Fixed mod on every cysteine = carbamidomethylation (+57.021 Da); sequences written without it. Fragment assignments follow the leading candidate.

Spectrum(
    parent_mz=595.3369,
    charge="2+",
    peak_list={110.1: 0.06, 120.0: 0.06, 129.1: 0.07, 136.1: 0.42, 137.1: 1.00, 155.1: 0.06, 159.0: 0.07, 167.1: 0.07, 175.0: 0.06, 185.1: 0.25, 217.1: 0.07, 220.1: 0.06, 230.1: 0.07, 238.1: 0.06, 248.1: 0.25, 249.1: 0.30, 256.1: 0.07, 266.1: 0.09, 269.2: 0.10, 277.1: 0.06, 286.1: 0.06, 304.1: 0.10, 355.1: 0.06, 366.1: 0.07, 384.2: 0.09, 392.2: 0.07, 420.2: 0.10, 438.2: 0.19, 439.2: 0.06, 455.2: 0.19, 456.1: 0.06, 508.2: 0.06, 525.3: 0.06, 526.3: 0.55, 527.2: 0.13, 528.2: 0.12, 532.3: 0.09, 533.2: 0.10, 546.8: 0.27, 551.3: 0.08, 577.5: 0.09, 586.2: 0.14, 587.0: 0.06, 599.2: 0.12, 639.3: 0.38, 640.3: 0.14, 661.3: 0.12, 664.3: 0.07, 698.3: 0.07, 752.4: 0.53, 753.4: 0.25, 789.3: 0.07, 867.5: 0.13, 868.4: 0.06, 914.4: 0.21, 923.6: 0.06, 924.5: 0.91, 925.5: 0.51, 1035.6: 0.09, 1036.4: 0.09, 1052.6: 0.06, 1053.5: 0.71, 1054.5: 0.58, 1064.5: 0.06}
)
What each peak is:
185.1: y1 +R[Label:13C(6)15N(4)]
256.1: y2 +A
384.2: y3 +Q
455.2: y4 +A
526.3: y5 +A
639.3: y6 +I
752.4: y7 +L
867.5: y8 +D
924.5: y9 +G
1053.5: y10 +E
266.1: b2 +K[Label:13C(6)15N(2)]E
551.3: b5 +GDL
664.3: b6 +I
167.1: y1-H2O
366.1: y3-H2O
1035.6: y10-H2O
1036.4: y10-NH3
248.1: b2-H2O
249.1: b2-NH3
420.2: b4-H2O
533.2: b5-H2O
789.3: b8-NH3
438.2: b4 or y4-NH3
586.2: parent-H2O^2+
456.1: y4 13C
527.2: y5 13C
640.3: y6 13C
753.4: y7 13C
868.4: y8 13C
925.5: y9 13C
1054.5: y10 13C
Possible sequences:
- K[Label:13C(6)15N(2)]EGDLIAAQAR[Label:13C(6)15N(4)] (secure)
Modified residues: a heavy SILAC label on K1 and a heavy SILAC label on R11 | Calculated monoisotopic mass: 1188.6582 Da | Error: +0.9 ppm | Intensity explained: 64% | Bonds covered: 10 of 10 | From protein: Prelamin-A/C (LMNA, P02545) | Residues whose order the peaks leave open: none

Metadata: organism=Homo sapiens. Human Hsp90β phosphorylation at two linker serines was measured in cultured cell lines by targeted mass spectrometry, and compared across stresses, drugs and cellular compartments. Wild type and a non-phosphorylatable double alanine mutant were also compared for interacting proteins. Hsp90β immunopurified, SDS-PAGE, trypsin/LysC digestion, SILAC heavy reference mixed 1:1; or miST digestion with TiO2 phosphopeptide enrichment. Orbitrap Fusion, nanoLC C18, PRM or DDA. The instrument was Orbitrap Fusion. The fragment scans are low resolution (about ±0.5 m/z).